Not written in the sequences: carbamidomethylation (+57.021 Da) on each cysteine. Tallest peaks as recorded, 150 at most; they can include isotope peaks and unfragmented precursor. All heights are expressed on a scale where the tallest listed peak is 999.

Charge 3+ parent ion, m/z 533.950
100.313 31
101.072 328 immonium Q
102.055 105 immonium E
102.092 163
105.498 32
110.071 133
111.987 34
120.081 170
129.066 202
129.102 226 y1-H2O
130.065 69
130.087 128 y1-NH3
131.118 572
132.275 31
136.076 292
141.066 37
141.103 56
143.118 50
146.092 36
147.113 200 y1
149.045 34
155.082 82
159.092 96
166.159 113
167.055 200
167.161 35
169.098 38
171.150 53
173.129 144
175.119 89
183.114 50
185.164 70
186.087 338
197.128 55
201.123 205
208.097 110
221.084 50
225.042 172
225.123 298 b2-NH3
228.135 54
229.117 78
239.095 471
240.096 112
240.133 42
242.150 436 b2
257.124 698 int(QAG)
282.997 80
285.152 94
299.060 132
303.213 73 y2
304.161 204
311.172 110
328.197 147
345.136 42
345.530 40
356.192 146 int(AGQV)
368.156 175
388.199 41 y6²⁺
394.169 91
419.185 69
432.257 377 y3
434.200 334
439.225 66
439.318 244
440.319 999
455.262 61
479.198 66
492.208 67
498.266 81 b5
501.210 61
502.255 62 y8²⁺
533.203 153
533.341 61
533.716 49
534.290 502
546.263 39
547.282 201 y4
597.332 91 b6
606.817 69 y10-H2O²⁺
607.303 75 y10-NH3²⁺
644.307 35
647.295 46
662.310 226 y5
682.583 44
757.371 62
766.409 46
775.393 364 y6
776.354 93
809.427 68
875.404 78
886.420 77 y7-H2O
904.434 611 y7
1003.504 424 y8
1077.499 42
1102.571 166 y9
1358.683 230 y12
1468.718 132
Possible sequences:
* LQAGQVVELDDERK: very high
Modifications: none
Formula: C67H114N20O25
Calculated mass: 1598.8264 Da
Intensity explained: 39%
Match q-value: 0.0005
Observed mass: 1598.828 Da
Order taken from the database: L1-Q2, A3-Q5

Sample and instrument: enzyme=trypsin. Run on Q Exactive. The software merged each recognised isotope cluster into one peak at charge 1.